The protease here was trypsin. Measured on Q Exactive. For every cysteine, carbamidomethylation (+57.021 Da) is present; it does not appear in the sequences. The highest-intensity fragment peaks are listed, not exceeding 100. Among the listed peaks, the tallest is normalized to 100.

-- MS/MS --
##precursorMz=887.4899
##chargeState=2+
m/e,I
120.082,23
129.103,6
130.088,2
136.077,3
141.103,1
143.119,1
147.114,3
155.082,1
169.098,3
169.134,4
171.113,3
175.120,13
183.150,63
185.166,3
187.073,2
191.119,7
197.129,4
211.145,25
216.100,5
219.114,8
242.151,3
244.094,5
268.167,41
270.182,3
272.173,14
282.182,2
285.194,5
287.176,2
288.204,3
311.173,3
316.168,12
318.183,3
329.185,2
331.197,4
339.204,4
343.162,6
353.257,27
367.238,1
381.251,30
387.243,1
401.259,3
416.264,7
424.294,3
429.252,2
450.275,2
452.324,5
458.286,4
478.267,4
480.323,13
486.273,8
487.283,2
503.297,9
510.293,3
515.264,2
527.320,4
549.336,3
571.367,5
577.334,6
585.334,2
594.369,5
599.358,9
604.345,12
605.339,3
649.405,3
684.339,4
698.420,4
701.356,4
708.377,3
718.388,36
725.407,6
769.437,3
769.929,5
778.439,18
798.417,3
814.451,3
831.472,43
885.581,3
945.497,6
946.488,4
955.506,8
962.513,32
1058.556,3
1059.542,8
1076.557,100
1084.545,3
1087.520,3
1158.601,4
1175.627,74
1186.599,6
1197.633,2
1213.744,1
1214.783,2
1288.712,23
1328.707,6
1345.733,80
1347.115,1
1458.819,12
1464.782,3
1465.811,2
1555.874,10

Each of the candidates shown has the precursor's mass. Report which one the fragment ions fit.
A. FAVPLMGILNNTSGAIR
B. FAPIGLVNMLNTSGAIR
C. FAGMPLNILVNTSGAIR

Choose B, FAPIGLVNMLNTSGAIR. Matches (b and y ions) = 11 for A, 20 for B and 9 for C.

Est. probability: 99%
Peak annotations: 120.082 = immonium F, 141.103 = AP-CO internal, 143.119 = IG-CO internal, 169.098 = AP internal, 171.113 = IG internal, 175.120 = y1, 183.150 = PI-CO internal, 191.119 = a2, 211.145 = PI internal, 216.100 = NT internal, 219.114 = b2, 242.151 = GAI internal, 268.167 = PIG internal, 270.182 = GLV internal, 282.182 = API internal, 288.204 = y2, 311.173 = LNT-H2O internal, 316.168 = b3, 329.185 = LNT internal, 339.204 = APIG internal, 381.251 = PIGL internal, 401.259 = a4, 416.264 = y4, 429.252 = b4, 480.323 = PIGLV internal, 486.273 = b5, 503.297 = y5, 571.367 = a6, 599.358 = b6, 604.345 = y6, 701.356 = y7-NH3, 718.388 = y7, 769.437 = y15-H2O(2+), 769.929 = y15-NH3(2+), 778.439 = y15(2+), 814.451 = y8-NH3, 831.472 = y8, 962.513 = y9, 1058.556 = y10-H2O, 1076.557 = y10, 1158.601 = y11-NH3, 1175.627 = y11, 1288.712 = y12, 1328.707 = y13-NH3, 1345.733 = y13, 1458.819 = y14, 1555.874 = y15